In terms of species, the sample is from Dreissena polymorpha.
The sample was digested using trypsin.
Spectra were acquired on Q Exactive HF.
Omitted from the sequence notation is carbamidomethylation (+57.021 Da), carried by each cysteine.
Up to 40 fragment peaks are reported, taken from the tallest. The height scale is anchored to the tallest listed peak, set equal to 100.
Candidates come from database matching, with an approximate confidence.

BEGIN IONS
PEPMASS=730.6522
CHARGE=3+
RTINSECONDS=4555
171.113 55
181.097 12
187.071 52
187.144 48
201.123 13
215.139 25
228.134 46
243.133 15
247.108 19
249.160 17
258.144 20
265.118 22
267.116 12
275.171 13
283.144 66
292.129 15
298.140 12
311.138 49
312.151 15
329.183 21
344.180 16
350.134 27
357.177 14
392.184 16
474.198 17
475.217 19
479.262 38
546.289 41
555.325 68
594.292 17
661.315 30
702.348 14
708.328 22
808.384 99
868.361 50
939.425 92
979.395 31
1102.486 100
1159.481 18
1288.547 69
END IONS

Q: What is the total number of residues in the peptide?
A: 17 amino acid residues.

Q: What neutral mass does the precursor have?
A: The expression (m/z − 1.00728) × 3 evaluates to 2188.935 Da.

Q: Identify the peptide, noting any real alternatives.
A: YFYLDTVEYQCNDGFQK 0.99

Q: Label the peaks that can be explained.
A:
- 258.144: y2-NH3
- 275.171: y2
- 283.144: a2
- 311.138: b2
- 474.198: b3
- 479.262: y4
- 594.292: y5
- 708.328: y6
- 868.361: y7
- 979.395: y8-NH3
- 1159.481: y9
- 1288.547: y10